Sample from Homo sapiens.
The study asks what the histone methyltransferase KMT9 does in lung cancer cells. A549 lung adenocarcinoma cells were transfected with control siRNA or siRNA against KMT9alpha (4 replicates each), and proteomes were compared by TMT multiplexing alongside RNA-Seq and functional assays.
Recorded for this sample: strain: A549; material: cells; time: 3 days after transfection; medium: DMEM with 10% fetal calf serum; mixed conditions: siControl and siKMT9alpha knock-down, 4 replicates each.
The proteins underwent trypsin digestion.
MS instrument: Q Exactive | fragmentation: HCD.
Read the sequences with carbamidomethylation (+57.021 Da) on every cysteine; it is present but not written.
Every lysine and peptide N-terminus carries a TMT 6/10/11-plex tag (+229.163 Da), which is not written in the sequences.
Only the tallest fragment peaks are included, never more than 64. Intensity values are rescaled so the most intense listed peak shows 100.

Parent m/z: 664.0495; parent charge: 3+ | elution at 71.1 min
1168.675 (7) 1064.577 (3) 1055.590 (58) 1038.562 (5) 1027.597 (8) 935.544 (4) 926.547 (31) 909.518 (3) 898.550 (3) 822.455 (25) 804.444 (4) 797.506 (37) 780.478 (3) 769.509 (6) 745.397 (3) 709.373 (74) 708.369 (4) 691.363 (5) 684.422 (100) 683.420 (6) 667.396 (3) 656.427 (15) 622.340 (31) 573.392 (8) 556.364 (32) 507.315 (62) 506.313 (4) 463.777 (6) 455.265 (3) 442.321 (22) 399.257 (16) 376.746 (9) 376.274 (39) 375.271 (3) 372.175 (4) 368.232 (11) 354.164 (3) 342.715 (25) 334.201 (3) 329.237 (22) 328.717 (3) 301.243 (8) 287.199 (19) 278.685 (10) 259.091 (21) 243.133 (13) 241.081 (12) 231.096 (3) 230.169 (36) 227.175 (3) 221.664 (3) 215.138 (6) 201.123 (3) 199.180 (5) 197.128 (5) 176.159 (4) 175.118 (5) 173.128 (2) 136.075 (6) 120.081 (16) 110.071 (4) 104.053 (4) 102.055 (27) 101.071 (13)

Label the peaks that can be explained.
ion	m/z
y1 +K	376.274
y2 +M	507.315
y3 +D	622.340
y4 +S	709.373
y5 +L	822.455
y6 +L	935.544
y7 +E	1064.577
b1 +V	329.237
b2 +L	442.321
b3 +N	556.364
b4 +Q	684.422
b5 +L	797.506
b6 +E	926.547
b7 +E	1055.590
b8 +L	1168.675
y4-18	691.363
y5-18	804.444
b4-17	667.396
b5-17	780.478
b6-17	909.518
b7-17	1038.562
a1	301.243
a4	656.427
a5	769.509
a6	898.550
a7	1027.597
int(LS-28)	173.128
int(LL-28)	199.180
int(LS)	201.123
int(LE-28)	215.138
int(LL)	227.175
int(EE-28)	231.096
int(EE-18)	241.081
int(LE)	243.133
int(EE)	259.091
int(LEE-18)	354.164
int(LEE)	372.175
Q immonium	101.071
E immonium	102.055
M immonium	104.053
whole tag	230.169

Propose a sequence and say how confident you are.
* VLNQLEELLSDMK, almost certain, 99%

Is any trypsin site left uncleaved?
Count: 0.